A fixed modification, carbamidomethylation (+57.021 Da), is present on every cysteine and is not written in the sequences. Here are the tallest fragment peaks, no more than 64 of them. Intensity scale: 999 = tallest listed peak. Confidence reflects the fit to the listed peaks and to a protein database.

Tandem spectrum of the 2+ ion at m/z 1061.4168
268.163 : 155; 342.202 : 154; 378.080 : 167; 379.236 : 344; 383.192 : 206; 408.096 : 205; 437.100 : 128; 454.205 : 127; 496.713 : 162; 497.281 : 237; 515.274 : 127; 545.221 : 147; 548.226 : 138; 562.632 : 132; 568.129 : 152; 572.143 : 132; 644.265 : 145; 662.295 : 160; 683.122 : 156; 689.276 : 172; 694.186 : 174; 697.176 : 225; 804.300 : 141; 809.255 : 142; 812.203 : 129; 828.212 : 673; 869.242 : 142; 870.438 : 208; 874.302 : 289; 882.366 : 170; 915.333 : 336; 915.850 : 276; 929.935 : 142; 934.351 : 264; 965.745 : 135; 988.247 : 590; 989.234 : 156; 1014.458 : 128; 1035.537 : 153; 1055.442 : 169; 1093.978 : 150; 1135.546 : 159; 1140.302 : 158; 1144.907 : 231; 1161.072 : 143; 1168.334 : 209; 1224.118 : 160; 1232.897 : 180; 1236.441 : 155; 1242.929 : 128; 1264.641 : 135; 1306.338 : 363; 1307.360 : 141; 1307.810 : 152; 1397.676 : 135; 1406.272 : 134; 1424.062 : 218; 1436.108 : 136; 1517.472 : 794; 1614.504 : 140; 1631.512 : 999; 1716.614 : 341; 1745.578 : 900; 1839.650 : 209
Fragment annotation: 828.212 (b_6); 988.247 (b_7); 1306.338 (b_10); 1631.512 (b_13); 1839.650 (b_15-H2O)
Best candidate: MCSCCECTCGPIDILFV
P(correct): 30%
Precursor neutral mass: 2120.819 Da

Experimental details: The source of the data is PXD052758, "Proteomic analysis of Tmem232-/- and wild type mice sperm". organism=Mus musculus. The sample: material: sperm from caudal epididymis; time: 8 weeks old; multiplexed genotypes: Tmem232 knockout and wild type. Peptides were generated by digestion with trypsin. Analysis was carried out on timsTOF Pro. Fragment peaks have been charge-reduced to 1+ wherever their charge could be determined.